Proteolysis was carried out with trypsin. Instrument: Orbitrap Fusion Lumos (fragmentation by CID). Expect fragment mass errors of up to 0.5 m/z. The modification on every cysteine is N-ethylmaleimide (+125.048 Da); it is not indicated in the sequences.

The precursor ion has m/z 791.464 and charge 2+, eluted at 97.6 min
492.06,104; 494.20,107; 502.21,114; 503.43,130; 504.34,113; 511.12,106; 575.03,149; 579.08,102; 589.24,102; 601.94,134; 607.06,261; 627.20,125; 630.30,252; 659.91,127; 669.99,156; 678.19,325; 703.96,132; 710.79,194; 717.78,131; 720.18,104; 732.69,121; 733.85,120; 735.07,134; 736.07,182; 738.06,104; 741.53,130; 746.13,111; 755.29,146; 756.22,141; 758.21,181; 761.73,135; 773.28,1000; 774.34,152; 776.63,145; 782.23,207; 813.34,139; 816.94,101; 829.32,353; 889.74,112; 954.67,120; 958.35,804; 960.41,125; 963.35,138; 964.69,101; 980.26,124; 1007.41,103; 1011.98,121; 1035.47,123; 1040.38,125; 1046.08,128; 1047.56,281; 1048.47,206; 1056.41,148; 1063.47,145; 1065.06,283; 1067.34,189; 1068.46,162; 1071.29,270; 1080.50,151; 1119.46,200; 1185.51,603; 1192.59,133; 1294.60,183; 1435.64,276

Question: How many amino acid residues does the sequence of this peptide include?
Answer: Length: 14 residues.

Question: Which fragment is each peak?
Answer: b5-NH3 = 494.20, y4 = 502.21, b5 = 511.12, y5 = 630.30, y12++ = 678.19, y6 = 758.21, precursor-H2O++ = 782.23, y7 = 829.32, y8 = 958.35, b10-NH3 = 1063.47, b10 = 1080.50, y10 = 1185.51, a12 = 1294.60, b13 = 1435.64

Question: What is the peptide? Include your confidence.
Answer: LLGLNIEAQQELIK (confident)

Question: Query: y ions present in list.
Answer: y4, y5, y6, y7, y8, y10 and y12.

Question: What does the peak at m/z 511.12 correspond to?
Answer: Peak at m/z 511.12, assigned b5: the first 5 residues (LLGLN), charge 1+.

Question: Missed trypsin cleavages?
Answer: None present.